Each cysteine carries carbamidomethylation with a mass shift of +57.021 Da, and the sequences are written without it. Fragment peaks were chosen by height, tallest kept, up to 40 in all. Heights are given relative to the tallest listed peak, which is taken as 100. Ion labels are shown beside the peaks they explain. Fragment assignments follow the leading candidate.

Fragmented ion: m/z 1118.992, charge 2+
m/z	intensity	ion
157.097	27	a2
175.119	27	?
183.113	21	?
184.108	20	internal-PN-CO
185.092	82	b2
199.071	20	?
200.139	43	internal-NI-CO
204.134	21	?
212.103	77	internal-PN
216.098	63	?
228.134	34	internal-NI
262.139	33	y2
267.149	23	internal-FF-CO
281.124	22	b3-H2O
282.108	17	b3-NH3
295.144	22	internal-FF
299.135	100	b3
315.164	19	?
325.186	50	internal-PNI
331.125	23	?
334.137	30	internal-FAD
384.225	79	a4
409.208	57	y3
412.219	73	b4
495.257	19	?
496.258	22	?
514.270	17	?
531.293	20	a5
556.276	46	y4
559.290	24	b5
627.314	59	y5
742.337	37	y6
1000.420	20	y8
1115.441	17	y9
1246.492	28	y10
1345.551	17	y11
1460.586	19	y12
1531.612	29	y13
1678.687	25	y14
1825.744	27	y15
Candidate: SPNIFFADVMDEEDAFFDK, 99%
Mods: none; Formula: C102H141N21O34S; Calculated monoisotopic mass: 2235.9671 Da; Matched intensity: 82%; Backbone bonds with an ion: 15 of 18; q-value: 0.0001; Protein match: Aldehyde dehydrogenase B (aldB, P37685); Organism: Escherichia coli; Residues whose order the peaks leave open: S1-P2, D18-K19

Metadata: Biological source: Escherichia coli. The protease used was trypsin. The measurements used Q Exactive as the mass spectrometer and HCD for fragmentation.